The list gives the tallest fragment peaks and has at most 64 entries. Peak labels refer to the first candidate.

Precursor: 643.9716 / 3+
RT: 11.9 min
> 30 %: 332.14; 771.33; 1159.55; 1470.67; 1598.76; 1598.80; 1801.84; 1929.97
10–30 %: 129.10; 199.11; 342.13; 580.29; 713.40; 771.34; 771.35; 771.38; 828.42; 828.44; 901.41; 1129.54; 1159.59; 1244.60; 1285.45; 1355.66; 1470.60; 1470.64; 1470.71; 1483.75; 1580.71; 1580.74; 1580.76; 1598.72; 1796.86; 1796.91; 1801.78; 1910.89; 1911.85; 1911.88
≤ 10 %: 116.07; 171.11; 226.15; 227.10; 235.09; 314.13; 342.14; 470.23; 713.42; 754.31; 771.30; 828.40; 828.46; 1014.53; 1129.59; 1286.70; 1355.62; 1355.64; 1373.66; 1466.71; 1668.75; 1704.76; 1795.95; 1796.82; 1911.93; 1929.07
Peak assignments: 235.09 y2 | 332.14 y3 | 1159.55 y10 | 580.29 y10^2 | 1704.76 y14 | 1801.78 y15 | 901.41 y15^2 | 226.15 b2 | 470.23 b4 | 771.33 b6 | 1483.75 b12 | 1598.76 b13 | 1796.86 b15 | 314.13 y3-18 | 227.10 b4-17^2 | 754.31 b6-17 | 1466.71 b12-17 | 1580.74 b13-18 | 342.13 PED internal
Call: KPEDWDERAKIDDPTD
Match confidence: secure
Theoretical neutral mass: 1928.8752 Da
Precursor error: +9.2 ppm
Bonds covered: 8 of 15
From protein: Calreticulin (CALR, P27797)
Taxon: Homo sapiens
Observed mass: 1928.893 Da

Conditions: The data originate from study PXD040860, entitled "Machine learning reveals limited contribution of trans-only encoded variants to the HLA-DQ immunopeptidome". Sampled organism(s): Homo sapiens. The sample: run type: fraction series; strain: IHW09075; material: HLA-homozygous B lymphoblastoid cells; medium: RPMI with 15% fetal bovine serum and sodium pyruvate; extract: HLA-DQ-bound peptides (SPVL3 antibody affinity eluate); fraction: RP-HPLC fraction 18. Measurement was carried out with no protease digestion. MS used: TripleTOF 5600.